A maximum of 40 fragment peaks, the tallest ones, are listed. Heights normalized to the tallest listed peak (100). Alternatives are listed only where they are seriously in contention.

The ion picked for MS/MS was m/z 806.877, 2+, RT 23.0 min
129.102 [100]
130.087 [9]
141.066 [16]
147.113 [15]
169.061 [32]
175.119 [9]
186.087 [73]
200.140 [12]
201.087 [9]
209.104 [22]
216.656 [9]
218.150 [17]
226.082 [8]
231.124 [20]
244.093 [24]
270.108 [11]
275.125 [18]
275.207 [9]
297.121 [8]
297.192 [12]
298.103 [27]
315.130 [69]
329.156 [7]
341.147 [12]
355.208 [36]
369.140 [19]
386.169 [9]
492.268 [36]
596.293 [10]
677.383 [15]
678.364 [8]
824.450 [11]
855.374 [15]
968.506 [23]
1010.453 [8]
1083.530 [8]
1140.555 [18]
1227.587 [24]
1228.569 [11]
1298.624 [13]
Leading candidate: ANEASGDGSFGKHHAK [0.99]
Molecular formula: C67H101N23O24
Theoretical neutral mass: 1611.7390 Da
Backbone bonds with an ion: 12 of 15
Observed mass: 1611.739 Da
Termini: one end was not made by the enzyme
Residues the ladder does not order: A1-N2, G8-S9, G11-K12
Peaks accounted for: 147.113 (y1); 218.150 (y2); 355.208 (y3); 492.268 (y4); 677.383 (y6); 824.450 (y7); 968.506 (y9); 1083.530 (y10); 1140.555 (y11); 1227.587 (y12); 1298.624 (y13); 186.087 (b2); 315.130 (b3); 386.169 (b4); 129.102 (y1-H2O); 130.087 (y1-NH3); 200.140 (y2-H2O); 169.061 (b2-NH3); 297.121 (b3-H2O); 298.103 (b3-NH3); 369.140 (b4-NH3); 201.087 (int EA); 209.104 (int HA); 226.082 (int NE-H2O); 244.093 (int NE); 275.125 (int HH)

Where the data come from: The sample: material: conidial surface peptides (trypsin shaving); medium: potato dextrose agar. The digesting enzyme was trypsin. What were the spectra measured on? Q Exactive HF.